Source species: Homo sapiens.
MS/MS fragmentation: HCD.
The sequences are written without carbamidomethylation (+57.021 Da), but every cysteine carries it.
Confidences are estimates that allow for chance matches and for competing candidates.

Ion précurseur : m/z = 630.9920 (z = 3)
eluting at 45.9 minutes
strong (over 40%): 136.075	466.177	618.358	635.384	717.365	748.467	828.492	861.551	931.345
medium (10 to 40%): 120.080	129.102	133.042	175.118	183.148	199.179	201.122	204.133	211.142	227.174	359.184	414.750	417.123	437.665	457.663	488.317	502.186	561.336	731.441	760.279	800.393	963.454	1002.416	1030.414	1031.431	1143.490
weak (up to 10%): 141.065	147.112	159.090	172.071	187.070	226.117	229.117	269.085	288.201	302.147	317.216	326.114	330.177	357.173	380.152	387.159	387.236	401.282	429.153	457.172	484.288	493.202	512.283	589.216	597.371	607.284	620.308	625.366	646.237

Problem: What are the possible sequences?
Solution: RDDDSGNNGVILFSILR
Probability correct: 99%
Runners-up: -

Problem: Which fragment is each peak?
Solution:
120.080  immonium F
172.071  internal-GN
175.118  y1
199.179  internal-IL-28
201.122  internal-SI
227.174  internal-IL
288.201  y2
387.159  b3
401.282  y3
429.153  b8-17^2+
437.665  b8^2+
457.172  b9-18^2+
457.663  b9-17^2+
466.177  b9^2+
488.317  y4
502.186  b4
589.216  b5
618.358  y5-17
635.384  y5
646.237  b6
731.441  y6-17
748.467  y6
760.279  b7
861.551  y7
931.345  b9
1002.416  a10
1030.414  b10
1143.490  b11

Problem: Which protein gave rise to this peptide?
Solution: Cadherin-related family member 2 (CDHR2, Q9BYE9), residues 954 to 970.

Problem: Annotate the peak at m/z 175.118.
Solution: m/z 175.118 is y1: the last residue (R), charge 1+.

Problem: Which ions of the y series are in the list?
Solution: y1, y2, y3, y4, y5, y6 and y7.